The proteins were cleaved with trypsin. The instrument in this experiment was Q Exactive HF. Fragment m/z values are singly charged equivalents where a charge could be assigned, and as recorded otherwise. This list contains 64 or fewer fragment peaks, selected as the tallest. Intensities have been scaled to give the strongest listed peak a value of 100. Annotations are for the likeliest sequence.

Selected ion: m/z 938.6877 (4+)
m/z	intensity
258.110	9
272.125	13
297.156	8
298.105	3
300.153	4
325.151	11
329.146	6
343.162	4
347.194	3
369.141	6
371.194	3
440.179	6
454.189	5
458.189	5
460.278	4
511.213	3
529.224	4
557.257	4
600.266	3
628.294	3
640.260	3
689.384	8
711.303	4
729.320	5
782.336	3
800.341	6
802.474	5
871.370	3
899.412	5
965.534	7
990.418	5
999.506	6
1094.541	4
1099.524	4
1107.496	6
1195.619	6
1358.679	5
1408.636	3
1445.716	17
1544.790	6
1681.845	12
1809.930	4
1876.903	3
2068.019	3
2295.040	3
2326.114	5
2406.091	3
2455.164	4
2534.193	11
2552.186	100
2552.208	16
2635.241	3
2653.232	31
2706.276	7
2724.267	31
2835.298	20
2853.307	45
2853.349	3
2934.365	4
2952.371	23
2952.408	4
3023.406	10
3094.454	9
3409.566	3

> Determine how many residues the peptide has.
Its length is 34 residues.

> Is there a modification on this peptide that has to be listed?
No modification to report.

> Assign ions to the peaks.
347.194: y3+, 460.278: y4+, 689.384: y6+, 802.474: y7+, 965.534: y8+, 1195.619: y10+, 1358.679: y11+, 1445.716: y12+, 1544.790: y13+, 1681.845: y14+, 1809.930: y15+, 2068.019: y17+, 2326.114: y19+, 2455.164: y20+, 2552.208: y21+, 2653.232: y22+, 2724.267: y23+, 2853.349: y24+, 2952.408: y25+, 3023.406: y26+, 3094.454: y27+, 3409.566: y30+, 272.125: b3+, 343.162: b4+, 529.224: b6+, 800.341: b9+, 899.412: b10+, 2534.193: y21-H2O+, 2635.241: y22-H2O+, 2706.276: y23-H2O+, 2835.298: y24-H2O+, 2934.365: y25-H2O+, 325.151: b4-H2O+, 454.189: b5-H2O+, 511.213: b6-H2O+, 640.260: b7-H2O+, 711.303: b8-H2O+, 782.336: b9-H2O+, 1408.636: b15-H2O+, 258.110: int AEG, 300.153: int AVE, 329.146: int AAEG, 371.194: int EAAV

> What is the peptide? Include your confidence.
EAAAEGEAAVEATPEEEEEKHVSYTEYLTQLAEK
Confidence in the match: near certain

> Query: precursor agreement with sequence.
The calculated m/z comes out at 938.6891, for an error of -1.5 ppm.

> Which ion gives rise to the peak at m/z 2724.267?
The ion y23+ gives the peak at m/z 2724.267; it corresponds to the last 23 residues (ATPEEEEEKHVSYTEYLTQLAEK), charge 1+.